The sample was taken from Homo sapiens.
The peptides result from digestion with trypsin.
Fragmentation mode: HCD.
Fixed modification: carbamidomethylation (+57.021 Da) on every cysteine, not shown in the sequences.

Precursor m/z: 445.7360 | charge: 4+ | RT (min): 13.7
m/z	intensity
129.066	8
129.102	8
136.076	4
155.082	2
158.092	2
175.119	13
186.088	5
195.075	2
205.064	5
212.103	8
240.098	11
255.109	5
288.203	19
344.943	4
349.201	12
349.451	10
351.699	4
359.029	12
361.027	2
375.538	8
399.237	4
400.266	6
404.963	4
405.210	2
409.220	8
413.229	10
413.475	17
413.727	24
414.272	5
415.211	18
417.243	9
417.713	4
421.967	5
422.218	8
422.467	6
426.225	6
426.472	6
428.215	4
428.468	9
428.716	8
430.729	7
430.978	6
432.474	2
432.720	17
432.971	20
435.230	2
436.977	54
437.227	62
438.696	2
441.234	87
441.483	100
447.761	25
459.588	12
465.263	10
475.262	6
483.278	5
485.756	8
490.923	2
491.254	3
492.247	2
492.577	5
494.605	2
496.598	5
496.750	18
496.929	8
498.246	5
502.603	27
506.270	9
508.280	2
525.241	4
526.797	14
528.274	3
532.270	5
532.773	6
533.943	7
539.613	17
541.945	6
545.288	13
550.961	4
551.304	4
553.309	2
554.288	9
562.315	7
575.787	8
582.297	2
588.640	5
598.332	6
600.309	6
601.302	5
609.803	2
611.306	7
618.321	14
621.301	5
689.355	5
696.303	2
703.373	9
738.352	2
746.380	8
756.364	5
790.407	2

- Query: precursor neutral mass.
  (m/z − 1.00728) × 4 = 1778.915 Da.

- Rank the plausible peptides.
  * EQERIHREREELR - near certain, 99%

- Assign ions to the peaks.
  y(1)-NH3	158.092
y(1)	175.119
b(2)-H2O	240.098
y(2)	288.203
y(10) 4+	349.201
y(10) 4+ 13C	349.451
y(5) 2+	351.699
y(8) 3+	375.538
y(3)-H2O	399.237
y(9) 3+	413.229
y(12) 4+	413.475
y(12) 4+ 13C	413.727
y(3)	417.243
precursor-H2O 4+	441.234
precursor-NH3 4+	441.483
y(10) 3+	465.263
y(7)-NH3 2+	485.756
b(11) 3+	498.246
y(11) 3+	508.280
b(4)-H2O	525.241
y(4)-H2O	528.274
y(12) 3+	550.961
y(8)-NH3 2+	554.288
b(11)-NH3 2+	738.352